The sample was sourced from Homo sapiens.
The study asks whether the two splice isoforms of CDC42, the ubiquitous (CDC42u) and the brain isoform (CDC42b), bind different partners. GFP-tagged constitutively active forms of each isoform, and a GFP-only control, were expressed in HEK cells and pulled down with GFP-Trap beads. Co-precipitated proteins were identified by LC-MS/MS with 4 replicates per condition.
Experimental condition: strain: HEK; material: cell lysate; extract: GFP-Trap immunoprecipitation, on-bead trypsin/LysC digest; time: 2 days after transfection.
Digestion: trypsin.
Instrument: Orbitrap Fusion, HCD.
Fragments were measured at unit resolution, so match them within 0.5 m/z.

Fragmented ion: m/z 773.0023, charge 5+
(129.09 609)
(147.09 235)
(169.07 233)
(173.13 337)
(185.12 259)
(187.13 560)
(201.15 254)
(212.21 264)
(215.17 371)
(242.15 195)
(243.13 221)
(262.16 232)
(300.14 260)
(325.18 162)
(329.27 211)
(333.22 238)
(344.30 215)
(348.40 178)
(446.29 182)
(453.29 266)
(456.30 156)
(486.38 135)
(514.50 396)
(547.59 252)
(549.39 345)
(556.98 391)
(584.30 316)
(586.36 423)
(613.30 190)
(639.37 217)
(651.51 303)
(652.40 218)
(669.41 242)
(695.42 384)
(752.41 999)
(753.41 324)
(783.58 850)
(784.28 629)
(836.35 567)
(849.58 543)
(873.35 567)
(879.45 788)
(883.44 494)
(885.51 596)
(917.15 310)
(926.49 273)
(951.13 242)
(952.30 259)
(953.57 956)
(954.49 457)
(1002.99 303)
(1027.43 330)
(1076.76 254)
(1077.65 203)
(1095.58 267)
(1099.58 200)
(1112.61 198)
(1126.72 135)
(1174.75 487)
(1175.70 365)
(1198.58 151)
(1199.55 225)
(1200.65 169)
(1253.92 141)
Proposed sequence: DAIKPNLMQTLEGTPVFVHAGPFANIAHGNSSVLADK selected as M+1 (0.85)
Molecular formula: C172H271N47O52S; Protein match: Monofunctional C1-tetrahydrofolate synthase, mitochondrial (MTHFD1L, Q6UB35); Neutral mass: 3859.975 Da (M+1 peak)
Annotation: 147.09 -> y1 +K, 262.16 -> y2 +D, 333.22 -> y3 +A, 446.29 -> y4 +L, 1027.43 -> y10, 514.50 -> y10++, 849.58 -> y17++, 953.57 -> y19++ +HA, 1002.99 -> y20++ +V, 1076.76 -> y21++ +F, 1174.75 -> y23++ +PV, 783.58 -> y23+++, 1253.92 -> y25++ +GT, 836.35 -> y25+++, 879.45 -> y26+++ +E, 917.15 -> y27+++ +L, 187.13 -> b2 +DA, 300.14 -> b3 +I, 639.37 -> b6 +KPN, 752.41 -> b7 +L, 883.44 -> b8 +M, 1112.61 -> b10 +QT, 556.98 -> b10++, 613.30 -> b11++ +L, 129.09 -> y1-H2O, 169.07 -> b2-H2O, 1095.58 -> b10-NH3, 753.41 -> b7 isotope